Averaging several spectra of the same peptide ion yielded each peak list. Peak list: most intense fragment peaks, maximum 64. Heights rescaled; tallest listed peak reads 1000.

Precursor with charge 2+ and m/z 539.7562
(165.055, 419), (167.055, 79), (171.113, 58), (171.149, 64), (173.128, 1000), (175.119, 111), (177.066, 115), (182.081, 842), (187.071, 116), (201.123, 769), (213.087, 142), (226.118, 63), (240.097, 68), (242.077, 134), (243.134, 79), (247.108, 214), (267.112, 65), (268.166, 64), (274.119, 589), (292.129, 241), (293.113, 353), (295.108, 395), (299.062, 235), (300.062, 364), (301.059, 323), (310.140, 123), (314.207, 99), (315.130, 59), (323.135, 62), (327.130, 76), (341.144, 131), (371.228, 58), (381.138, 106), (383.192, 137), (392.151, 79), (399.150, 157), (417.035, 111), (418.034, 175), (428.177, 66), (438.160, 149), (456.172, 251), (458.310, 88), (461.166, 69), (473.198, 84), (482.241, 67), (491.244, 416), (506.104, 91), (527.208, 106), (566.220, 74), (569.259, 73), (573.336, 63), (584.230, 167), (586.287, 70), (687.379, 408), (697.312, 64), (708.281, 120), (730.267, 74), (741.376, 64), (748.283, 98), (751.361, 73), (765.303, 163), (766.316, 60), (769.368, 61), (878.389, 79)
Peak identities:
173.128 → a2
182.081 → y1
201.123 → b2
293.113 → y2-NH3
292.129 → y2-H2O
765.303 → y7
399.150 → int. PDGE
383.192 → int. IGPD
310.140 → y2
708.281 → y6
527.208 → int. PDGEQ
314.207 → b3
748.283 → y7-NH3
878.389 → y8
327.130 → int. GPDG
751.361 → b8-H2O
268.166 → int. IGP
741.376 → a8
769.368 → b8
766.316 → y7 isotope
315.130 → int. GEQ
371.228 → b4
Candidate: SLIGPDGEQY
Chance of being right: 99%
PTMs: none
Chemical formula: C47H71N11O18
Monoisotopic mass: 1077.4979 Da
Share of listed intensity explained: 42%
Cleavages seen: 5 of 9
Organism: Escherichia coli

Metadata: Sample species: Escherichia coli. The technique used to fragment the peptides was HCD.